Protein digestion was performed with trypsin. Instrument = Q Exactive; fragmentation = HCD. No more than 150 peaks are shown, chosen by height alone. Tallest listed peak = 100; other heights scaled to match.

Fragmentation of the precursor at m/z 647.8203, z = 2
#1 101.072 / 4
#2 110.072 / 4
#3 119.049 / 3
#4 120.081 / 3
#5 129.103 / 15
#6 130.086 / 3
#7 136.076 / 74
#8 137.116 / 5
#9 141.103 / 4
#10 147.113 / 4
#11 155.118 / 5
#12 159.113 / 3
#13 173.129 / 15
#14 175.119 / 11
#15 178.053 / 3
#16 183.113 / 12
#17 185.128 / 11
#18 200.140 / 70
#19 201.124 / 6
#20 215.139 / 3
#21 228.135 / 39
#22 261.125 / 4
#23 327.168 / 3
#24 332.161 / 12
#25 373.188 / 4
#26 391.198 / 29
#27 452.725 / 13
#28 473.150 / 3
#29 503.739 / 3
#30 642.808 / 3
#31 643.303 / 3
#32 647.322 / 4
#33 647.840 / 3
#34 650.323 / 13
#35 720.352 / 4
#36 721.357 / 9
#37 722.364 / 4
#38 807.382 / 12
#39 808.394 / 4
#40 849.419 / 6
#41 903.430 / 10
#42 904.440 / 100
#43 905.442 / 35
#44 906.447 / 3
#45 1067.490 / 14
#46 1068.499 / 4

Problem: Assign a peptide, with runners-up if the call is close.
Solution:
- NLYPSSSPYTR(+10.01) (confident, 99%)

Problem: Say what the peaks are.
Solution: [(136.076, "imm Y"), (185.128, "y1"), (200.140, "a2"), (228.135, "b2"), (261.125, "internal-YP"), (373.188, "b3-H2O"), (391.198, "b3"), (452.725, "y8++"), (720.352, "y6"), (807.382, "y7"), (904.440, "y8"), (905.442, "y8 iso1"), (906.447, "y8 iso2"), (1067.490, "y9"), (1068.499, "y9 iso1")]

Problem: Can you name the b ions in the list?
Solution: b2 and b3.